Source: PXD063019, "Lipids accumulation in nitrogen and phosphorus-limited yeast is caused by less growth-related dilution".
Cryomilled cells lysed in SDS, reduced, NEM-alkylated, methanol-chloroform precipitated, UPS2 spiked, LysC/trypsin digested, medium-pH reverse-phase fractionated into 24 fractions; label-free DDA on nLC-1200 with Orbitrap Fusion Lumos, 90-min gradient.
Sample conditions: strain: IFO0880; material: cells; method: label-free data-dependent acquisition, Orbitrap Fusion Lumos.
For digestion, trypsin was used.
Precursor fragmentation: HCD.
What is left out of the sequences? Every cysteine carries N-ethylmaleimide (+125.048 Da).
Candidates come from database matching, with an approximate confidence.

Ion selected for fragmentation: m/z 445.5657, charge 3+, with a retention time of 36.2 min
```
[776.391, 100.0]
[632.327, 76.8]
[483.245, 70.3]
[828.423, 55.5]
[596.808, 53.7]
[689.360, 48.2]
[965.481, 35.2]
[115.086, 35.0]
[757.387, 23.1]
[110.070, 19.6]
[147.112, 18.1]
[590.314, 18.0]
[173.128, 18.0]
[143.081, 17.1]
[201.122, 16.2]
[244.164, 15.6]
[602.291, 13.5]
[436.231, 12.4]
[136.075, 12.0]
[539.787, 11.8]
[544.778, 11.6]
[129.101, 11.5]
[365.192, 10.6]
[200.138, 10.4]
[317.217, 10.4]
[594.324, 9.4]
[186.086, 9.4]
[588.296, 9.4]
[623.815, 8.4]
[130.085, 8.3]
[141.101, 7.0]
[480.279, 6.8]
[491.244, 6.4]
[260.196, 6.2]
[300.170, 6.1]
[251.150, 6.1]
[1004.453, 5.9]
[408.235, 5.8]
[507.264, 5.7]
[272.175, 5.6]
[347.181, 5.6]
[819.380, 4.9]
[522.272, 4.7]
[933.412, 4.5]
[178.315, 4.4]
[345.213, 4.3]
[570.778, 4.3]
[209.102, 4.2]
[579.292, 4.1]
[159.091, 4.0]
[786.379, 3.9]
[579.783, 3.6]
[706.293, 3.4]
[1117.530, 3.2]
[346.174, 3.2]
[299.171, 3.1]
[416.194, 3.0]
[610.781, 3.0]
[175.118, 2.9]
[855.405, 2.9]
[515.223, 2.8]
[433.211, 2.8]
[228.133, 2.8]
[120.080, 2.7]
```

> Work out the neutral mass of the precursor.
1333.675 Da = 3 × (m/z − 1.00728).

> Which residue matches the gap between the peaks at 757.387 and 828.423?
The difference is 71.036, which corresponds to alanine (A), residue mass 71.037.

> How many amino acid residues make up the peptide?
12 residues long.

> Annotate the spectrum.
147.112  y_1
260.196  y_2
317.217  y_3
480.279  y_4
594.324  y_5
757.387  y_6
828.423  y_7
965.481  y_8
483.245  y_8(2+)
539.787  y_9(2+)
596.808  y_10(2+)
632.327  y_11(2+)
143.081  b_2
507.264  b_5
855.405  b_8
129.101  y_1-H2O
130.085  y_1-NH3
588.296  y_10-NH3(2+)
623.815  y_11-NH3(2+)
115.086  a_2
186.086  internal AN
200.138  internal NL-CO
209.102  internal HA
228.133  internal NL
251.150  internal LH
299.171  internal ANL
365.192  internal NLH
436.231  internal ANLH
110.070  H immonium
136.075  Y immonium

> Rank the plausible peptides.
AANLHAYNYGLK (near certain)